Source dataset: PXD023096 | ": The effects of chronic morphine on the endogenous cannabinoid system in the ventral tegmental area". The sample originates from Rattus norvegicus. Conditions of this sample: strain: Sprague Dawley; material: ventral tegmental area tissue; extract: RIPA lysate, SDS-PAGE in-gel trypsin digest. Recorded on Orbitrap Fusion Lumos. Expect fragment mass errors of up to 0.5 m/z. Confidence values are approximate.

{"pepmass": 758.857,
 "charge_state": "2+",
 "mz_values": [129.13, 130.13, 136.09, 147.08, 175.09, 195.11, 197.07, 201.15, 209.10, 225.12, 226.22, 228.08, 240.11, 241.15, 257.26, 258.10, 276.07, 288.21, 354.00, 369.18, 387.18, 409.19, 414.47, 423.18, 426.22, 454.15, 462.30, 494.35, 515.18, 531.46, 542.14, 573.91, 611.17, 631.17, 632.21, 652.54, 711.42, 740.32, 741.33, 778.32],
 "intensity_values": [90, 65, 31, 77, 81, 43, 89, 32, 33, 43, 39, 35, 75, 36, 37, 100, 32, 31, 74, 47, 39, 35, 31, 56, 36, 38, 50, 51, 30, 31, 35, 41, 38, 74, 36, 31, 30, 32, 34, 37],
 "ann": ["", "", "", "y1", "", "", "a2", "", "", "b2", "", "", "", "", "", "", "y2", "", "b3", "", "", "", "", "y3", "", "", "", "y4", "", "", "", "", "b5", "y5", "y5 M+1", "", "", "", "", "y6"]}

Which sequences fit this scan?
[-17.0265]-QLEQEQFHAFEK
Confidence in the match: 99%

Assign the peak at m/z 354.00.
Ion b3 is the peak at m/z 354.00: the first 3 residues (QLE), charge 1+.

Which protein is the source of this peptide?
STAM-binding protein (Stambp, Q8R424), residues 156 to 167.

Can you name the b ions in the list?
b2, b3 and b5.

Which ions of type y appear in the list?
y1, y2, y3, y4, y5 and y6.